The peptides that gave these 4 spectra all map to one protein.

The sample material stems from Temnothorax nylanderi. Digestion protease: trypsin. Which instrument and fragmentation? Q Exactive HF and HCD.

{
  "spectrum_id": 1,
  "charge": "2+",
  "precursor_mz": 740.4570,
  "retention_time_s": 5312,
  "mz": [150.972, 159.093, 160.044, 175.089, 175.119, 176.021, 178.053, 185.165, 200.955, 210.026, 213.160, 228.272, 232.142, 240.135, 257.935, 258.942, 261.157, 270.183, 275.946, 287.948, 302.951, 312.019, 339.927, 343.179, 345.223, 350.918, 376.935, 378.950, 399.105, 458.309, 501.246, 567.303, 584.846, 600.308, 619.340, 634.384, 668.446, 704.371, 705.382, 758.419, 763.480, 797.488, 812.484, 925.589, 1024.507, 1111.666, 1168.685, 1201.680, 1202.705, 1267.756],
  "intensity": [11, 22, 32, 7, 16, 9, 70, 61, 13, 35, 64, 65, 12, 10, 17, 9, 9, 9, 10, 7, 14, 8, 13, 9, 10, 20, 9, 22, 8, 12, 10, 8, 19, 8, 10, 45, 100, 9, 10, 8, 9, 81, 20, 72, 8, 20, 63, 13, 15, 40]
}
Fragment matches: 175.119 (y1); 232.142 (y2); 345.223 (y3); 458.309 (y4); 668.446 (y6); 797.488 (y7); 925.589 (y8); 1111.666 (y9); 1168.685 (y10); 584.846 (y10(2+)); 1267.756 (y11); 634.384 (y11(2+)); 213.160 (b2); 185.165 (a2); 343.179 (internal VGW); 501.246 (internal GWKE); 159.093 (Imm-W)
Best hit: LVVGWKEPIIIGR, secure

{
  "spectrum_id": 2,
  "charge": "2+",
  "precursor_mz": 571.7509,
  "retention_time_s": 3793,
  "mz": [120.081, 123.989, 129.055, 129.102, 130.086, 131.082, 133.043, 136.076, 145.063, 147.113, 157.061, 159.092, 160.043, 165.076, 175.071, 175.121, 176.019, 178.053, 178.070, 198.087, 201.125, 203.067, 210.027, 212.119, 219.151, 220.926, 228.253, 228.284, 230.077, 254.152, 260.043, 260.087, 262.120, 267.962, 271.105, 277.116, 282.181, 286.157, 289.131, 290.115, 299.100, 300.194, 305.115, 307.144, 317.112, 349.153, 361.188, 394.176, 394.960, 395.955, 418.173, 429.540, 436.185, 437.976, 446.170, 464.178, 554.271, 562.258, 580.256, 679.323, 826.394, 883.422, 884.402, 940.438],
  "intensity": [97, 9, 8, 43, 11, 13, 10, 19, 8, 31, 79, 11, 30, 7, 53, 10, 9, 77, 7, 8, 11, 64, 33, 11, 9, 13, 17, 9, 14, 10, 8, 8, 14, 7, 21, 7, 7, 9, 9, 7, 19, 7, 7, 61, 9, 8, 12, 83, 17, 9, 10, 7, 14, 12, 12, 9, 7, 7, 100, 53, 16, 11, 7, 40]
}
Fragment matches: 147.113 (y1); 307.144 (y2); 394.176 (y3); 580.256 (y4); 679.323 (y5); 826.394 (y6); 883.422 (y7); 940.438 (y8); 203.067 (b2); 260.087 (b3); 317.112 (b4); 464.178 (b5); 129.102 (y1-H2O); 130.086 (y1-NH3); 289.131 (y2-H2O); 290.115 (y2-NH3); 299.100 (b4-H2O); 446.170 (b5-H2O); 175.071 (a2); 436.185 (a5); 230.077 (internal DGG); 262.120 (internal GGF); 286.157 (internal VW); 361.188 (internal GGFV); 120.081 (Imm-F); 133.043 (Imm-C(cam)); 159.092 (Imm-W)
Best hit: SDGGFVWSC[Carbamidomethyl]K, secure

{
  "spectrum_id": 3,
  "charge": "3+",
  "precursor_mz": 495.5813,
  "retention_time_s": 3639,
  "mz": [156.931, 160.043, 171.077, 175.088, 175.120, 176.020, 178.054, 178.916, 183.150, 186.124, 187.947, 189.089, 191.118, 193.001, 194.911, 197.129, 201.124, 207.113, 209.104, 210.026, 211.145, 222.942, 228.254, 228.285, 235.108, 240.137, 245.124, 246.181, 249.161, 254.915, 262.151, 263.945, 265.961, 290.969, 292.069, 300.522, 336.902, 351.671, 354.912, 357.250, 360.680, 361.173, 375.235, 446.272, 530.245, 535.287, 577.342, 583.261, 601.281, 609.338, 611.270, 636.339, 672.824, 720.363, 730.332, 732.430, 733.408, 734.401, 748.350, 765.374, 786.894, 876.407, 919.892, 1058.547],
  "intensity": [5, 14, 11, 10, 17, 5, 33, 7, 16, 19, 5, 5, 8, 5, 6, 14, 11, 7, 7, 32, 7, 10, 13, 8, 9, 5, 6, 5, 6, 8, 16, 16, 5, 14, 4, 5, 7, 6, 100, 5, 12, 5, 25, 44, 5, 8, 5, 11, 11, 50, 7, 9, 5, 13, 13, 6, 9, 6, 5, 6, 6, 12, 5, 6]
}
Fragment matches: 175.120 (y1); 262.151 (y2); 375.235 (y3); 446.272 (y4); 609.338 (y5); 1058.547 (y9); 601.281 (b6); 748.350 (b7); 876.407 (b8); 245.124 (y2-NH3); 720.363 (y6-NH3); 360.680 (y6-NH3(2+)); 583.261 (b6-H2O); 730.332 (b7-H2O); 191.118 (a2)
Best hit: AFAHSSFQYALSR, secure

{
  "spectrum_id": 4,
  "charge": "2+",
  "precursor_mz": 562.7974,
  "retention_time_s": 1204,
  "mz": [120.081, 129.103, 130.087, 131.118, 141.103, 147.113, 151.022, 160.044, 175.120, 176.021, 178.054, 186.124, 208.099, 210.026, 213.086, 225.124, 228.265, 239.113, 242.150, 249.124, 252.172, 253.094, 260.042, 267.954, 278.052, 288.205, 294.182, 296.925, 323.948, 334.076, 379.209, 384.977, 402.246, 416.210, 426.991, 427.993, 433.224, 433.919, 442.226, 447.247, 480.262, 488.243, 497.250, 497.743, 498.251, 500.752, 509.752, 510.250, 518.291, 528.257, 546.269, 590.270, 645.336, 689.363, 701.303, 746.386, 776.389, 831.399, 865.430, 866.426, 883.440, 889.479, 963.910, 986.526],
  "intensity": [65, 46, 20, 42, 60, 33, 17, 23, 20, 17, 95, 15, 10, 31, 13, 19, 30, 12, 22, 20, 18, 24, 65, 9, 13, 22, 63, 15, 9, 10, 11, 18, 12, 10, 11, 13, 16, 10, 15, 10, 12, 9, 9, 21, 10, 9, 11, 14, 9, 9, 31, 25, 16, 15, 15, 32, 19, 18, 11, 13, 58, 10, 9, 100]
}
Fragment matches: 147.113 (y1); 294.182 (y2); 546.269 (y4); 645.336 (y5); 746.386 (y6); 883.440 (y7); 442.226 (y7(2+)); 242.150 (b2); 379.209 (b3); 480.262 (b4); 416.210 (b7(2+)); 129.103 (y1-H2O); 130.087 (y1-NH3); 528.257 (y4-H2O); 865.430 (y7-H2O); 866.426 (y7-NH3); 433.224 (y7-H2O(2+)); 497.250 (y8-H2O(2+)); 497.743 (y8-NH3(2+)); 225.124 (b2-NH3); 120.081 (Imm-F)
Best hit: IQHTVHDFK, secure

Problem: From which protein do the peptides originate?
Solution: Isocitrate dehydrogenase [NADP] (LOC112468056, A0A6J1RJI1, Temnothorax curvispinosus).

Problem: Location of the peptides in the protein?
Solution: LVVGWKEPIIIGR (188-200), IQHTVHDFK (232-240), AFAHSSFQYALSR (257-269), SDGGFVWSCK (327-336).

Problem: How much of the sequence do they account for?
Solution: They cover 45 of 477 residues (9%).